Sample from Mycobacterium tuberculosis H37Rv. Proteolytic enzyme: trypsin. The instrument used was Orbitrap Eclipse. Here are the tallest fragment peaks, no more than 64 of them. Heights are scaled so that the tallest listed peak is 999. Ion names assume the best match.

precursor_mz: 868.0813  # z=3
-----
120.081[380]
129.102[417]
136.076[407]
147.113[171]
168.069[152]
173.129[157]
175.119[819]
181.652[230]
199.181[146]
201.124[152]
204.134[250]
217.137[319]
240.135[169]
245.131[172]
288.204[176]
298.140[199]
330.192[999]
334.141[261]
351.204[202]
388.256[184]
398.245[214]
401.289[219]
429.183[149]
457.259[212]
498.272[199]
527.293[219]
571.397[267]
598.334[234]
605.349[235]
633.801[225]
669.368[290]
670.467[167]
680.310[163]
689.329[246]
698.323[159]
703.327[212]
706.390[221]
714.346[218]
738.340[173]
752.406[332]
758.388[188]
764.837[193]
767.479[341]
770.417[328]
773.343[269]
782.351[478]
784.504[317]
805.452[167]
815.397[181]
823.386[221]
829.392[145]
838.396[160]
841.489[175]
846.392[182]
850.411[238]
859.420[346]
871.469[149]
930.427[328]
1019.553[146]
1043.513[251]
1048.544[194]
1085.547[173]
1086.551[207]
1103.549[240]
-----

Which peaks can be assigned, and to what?
imm F (120.081), y1-H2O (129.102), y1 (147.113), y2 (204.134), y3 (351.204), b4 (398.245), y4 (498.272), b5 (527.293), b6 (598.334), b7 (669.368), y6 (714.346), b8-H2O (752.406), b8 (770.417), y7 (815.397), y8 (930.427), y9 (1043.513), b11 (1085.547), b11 M+1 (1086.551)

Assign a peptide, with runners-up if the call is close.
- RAAVEAATVTDSDGNTIDTSEFFGK [very strong]